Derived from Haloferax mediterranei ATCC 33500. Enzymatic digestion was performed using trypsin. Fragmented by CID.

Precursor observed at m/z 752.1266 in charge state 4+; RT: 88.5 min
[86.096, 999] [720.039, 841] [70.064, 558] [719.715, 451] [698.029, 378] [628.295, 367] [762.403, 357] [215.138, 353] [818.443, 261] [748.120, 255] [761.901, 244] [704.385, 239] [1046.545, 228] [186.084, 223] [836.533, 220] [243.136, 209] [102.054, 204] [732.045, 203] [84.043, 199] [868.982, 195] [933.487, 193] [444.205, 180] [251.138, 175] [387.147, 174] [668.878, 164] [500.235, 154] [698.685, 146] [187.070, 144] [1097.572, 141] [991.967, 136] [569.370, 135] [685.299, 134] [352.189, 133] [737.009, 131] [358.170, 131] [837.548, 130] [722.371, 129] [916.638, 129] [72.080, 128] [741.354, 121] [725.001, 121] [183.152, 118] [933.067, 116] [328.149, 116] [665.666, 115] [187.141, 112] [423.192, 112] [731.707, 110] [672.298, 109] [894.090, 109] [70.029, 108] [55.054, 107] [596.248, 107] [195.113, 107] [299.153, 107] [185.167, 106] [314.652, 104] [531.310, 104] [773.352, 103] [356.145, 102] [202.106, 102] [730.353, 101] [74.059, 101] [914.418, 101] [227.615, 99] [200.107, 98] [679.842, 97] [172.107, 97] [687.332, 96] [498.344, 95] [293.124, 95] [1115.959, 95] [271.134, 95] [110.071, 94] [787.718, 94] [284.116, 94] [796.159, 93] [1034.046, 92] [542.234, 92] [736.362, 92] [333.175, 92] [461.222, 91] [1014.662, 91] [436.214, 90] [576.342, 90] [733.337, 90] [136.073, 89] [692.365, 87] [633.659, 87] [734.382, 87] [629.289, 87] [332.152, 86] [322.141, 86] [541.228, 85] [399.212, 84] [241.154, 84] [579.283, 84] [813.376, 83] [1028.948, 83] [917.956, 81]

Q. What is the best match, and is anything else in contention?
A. IEDAAQGQTPEETLDAFESHPAVAPLIR (very high)

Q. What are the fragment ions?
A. L/I immonium 86.096; P immonium 70.064; y19+++ 698.029; b6+ 628.295; y14++ isotope 762.403; a2+ 215.138; y15++ 818.443; y14++ 761.901; y13++ 704.385; y19++ 1046.545; y8+ 836.533; b2+ 243.136; E immonium 102.054; y20+++ isotope 732.045; E-H2O immonium 84.043; y16++ 868.982; y17++ 933.487; internal EDAA 387.147; y12++ 668.878; b5+ 500.235; y5+ 569.370; internal PEETLD 685.299; V immonium 72.080; internal TPE 328.149; y18+++ 665.666; y20+++ 731.707; internal PEE 356.145; T immonium 74.059; b9+ 914.418; y4+ 498.344; H immonium 110.071; b8+ 813.376